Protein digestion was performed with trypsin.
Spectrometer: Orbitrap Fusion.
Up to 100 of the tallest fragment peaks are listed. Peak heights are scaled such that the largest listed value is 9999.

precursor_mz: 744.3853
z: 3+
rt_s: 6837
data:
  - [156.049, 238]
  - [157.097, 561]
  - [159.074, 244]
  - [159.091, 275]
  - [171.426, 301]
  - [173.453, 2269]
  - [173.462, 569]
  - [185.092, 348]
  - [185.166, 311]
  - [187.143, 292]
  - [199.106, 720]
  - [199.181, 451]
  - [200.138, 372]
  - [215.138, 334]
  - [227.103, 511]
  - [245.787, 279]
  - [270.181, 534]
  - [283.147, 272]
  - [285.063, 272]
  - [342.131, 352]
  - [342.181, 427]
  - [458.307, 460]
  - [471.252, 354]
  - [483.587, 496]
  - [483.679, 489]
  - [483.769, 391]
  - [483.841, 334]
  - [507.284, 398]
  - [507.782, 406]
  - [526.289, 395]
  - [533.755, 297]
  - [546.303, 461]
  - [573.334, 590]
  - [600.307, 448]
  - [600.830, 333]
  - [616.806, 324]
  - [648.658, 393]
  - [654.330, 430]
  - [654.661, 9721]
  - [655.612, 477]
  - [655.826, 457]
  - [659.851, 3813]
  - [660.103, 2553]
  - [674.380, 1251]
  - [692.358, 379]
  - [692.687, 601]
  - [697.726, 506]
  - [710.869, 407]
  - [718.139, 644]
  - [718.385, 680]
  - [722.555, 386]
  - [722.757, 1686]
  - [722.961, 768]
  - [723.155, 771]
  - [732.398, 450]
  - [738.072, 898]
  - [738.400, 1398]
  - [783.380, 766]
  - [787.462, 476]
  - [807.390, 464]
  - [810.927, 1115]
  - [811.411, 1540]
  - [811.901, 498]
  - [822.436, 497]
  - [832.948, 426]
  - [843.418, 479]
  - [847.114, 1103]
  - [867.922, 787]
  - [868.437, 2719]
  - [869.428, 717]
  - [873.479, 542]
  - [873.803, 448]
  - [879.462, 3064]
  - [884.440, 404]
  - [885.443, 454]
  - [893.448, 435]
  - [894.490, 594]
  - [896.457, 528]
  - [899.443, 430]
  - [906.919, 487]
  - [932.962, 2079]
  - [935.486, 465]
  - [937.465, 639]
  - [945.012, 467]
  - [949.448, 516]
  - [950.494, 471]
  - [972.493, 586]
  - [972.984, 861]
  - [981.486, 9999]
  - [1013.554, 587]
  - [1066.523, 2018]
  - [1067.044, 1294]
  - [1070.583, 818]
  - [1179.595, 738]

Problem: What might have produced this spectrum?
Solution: VGLPEDSLQLIEDTSRETTK
Conf.: almost certain, 99%
Not ruled out: -

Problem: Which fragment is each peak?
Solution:
m/z 157.10: b2
m/z 270.18: b3
m/z 342.13: internal PED
m/z 533.76: y9^2
m/z 654.66: y17^3
m/z 692.36: y18^3
m/z 692.69: y18^3 M+1
m/z 710.87: y12^2
m/z 810.93: y14^2
m/z 811.41: b8
m/z 822.44: y7
m/z 868.44: y15^2
m/z 932.96: y16^2
m/z 937.47: y8
m/z 972.49: y17-H2O^2
m/z 972.98: y17-NH3^2
m/z 981.49: y17^2
m/z 1066.52: y19^2
m/z 1179.60: y10